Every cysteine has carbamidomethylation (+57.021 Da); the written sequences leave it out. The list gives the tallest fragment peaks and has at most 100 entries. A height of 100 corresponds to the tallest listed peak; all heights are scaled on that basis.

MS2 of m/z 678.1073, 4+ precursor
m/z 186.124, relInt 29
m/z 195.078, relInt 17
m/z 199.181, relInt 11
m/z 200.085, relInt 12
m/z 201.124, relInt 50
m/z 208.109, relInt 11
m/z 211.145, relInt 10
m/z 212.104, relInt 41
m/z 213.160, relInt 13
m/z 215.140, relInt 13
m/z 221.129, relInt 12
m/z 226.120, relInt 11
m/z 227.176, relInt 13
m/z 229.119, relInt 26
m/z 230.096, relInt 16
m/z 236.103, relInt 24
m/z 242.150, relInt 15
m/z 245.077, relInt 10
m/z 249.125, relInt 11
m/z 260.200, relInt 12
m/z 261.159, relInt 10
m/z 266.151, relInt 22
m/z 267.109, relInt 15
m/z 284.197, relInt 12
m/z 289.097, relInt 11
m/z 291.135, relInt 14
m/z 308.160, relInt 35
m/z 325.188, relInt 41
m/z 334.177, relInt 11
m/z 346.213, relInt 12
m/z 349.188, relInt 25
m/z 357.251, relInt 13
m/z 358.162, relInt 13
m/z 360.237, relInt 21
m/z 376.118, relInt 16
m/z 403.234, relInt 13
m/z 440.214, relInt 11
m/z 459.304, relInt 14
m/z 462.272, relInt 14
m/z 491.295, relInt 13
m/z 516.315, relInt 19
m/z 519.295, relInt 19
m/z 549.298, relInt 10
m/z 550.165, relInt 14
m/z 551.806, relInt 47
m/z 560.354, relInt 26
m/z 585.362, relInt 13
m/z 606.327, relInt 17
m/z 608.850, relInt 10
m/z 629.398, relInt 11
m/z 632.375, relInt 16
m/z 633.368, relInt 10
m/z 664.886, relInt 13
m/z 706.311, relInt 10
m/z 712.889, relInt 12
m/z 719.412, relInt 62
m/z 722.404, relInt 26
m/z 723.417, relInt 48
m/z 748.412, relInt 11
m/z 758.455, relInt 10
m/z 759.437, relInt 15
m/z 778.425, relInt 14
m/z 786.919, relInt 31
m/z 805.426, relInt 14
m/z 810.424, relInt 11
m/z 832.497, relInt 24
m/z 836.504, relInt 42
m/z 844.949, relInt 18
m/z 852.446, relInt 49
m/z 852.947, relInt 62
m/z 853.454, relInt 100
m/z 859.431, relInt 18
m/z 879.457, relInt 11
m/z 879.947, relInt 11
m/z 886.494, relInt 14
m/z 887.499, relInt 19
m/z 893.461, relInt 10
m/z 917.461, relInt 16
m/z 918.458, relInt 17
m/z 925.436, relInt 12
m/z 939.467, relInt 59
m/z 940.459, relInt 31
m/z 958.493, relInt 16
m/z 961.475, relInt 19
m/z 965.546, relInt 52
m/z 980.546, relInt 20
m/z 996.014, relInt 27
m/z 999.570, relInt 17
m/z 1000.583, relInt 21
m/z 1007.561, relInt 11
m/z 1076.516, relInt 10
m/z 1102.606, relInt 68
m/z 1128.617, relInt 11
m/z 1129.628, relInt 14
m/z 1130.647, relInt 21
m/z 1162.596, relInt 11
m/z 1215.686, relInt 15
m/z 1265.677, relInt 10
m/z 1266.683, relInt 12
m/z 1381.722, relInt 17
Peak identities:
ion	m/z
y3	360.24
y4	459.30
y5	560.35
y6	723.42
y7	836.50
y8	965.55
y9	1102.61
y9²⁺	551.81
y10	1215.69
y11²⁺	664.89
y12²⁺	722.40
y15²⁺	939.47
y16²⁺	996.01
y19²⁺	1162.60
b2	201.12
b6	606.33
b7	719.41
b8	832.50
b5-H2O²⁺	266.15
int(GII)	284.20
int(YGI)	334.18
int(GKY)	349.19
int(LGKY)	462.27
int(CME[+14.0157]D)	550.17
Peptide: SLGKYGIICME[+14.0157]DLIHEIYTVGKR
Confidence: favoured
Other contenders: SLGKYGIICMED[+14.0157]LIHEIYTVGKR, outside chance

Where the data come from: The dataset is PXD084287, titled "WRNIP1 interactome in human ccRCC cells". The sample was taken from Homo sapiens. Sample details: strain: 786-O; material: cell lysate immunoprecipitate; health: clear cell renal cell carcinoma; treatment: MG132; time: 6 h; extract: anti-WRNIP1 immunoprecipitation. Digestion was done with trypsin. For these measurements the instrument was Q Exactive HF and fragmentation was done by HCD.